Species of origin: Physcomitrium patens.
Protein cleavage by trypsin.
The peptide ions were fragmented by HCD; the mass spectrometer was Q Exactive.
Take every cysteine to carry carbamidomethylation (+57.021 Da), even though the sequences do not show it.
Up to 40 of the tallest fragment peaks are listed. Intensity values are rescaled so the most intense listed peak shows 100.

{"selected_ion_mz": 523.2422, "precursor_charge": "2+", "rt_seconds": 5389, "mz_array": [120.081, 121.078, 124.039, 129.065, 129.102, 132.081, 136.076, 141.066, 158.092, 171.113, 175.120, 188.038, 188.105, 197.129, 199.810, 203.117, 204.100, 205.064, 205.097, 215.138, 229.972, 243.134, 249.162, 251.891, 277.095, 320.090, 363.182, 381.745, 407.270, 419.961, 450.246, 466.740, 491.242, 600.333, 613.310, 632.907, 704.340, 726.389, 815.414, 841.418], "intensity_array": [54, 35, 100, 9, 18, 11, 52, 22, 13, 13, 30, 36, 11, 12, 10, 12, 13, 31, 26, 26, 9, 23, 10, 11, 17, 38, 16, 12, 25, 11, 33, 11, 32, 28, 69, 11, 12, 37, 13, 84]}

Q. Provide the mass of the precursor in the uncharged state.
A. Using (m/z − 1.00728) × 2, the mass is 1044.470 Da.

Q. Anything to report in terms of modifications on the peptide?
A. Yes. Present: oxidation on M2.

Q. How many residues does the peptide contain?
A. The peptide has 8 residues.

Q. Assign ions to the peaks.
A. 175.120 is y1 | 450.246 is y3 | 613.310 is y4 | 726.389 is y5 | 841.418 is y6 | 205.064 is b2 | 320.090 is b3 | 158.092 is y1-NH3 | 141.066 is b2-CH4SO | 491.242 is prec-CH4SO++ | 120.081 is imm F | 136.076 is imm Y

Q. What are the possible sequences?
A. GM(ox)DLYFQR (near certain)

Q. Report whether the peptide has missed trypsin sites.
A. No missed sites.

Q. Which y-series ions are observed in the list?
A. y1, y3, y4, y5 and y6.

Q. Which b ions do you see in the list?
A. b2 and b3.